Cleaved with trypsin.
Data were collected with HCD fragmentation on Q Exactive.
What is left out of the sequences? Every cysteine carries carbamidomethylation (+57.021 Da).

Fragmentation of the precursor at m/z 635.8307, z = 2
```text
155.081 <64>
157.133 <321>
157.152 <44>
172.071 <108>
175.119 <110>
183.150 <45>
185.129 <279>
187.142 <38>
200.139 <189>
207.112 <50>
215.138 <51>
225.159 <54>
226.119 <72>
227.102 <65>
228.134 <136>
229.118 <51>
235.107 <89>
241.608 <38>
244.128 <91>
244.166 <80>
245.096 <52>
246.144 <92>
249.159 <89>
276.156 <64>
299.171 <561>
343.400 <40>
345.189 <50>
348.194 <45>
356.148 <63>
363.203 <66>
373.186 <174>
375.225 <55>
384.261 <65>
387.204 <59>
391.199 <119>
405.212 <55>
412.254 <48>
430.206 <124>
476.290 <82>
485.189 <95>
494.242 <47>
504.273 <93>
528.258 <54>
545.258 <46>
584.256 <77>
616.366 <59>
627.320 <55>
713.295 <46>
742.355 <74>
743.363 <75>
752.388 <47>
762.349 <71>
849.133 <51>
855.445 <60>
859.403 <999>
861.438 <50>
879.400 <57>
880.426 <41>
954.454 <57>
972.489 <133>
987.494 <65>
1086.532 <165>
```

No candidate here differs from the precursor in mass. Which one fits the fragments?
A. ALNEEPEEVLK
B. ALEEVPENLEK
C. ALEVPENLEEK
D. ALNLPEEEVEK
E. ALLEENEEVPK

Select D (ALNLPEEEVEK). Series b and y, matched ions: 4 for A, 3 for B, 3 for C, 10 for D and 3 for E.

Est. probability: 99%
Labelled peaks: 859.403 y7+, 299.171 b3+, 157.133 a2+, 185.129 b2+, 200.139 int. LN-CO, 1086.532 y9+, 228.134 int. LN, 972.489 y8+, 430.206 y7++, 485.189 int. PEEE, 584.256 int. PEEEV, 762.349 y6+, 227.102 int. PE, 384.261 a4+, 276.156 y2+, 356.148 int. PEE, 627.320 prec-NH3++, 375.225 y3+, 229.118 int. EV, 412.254 b4+, 713.295 int. PEEEVE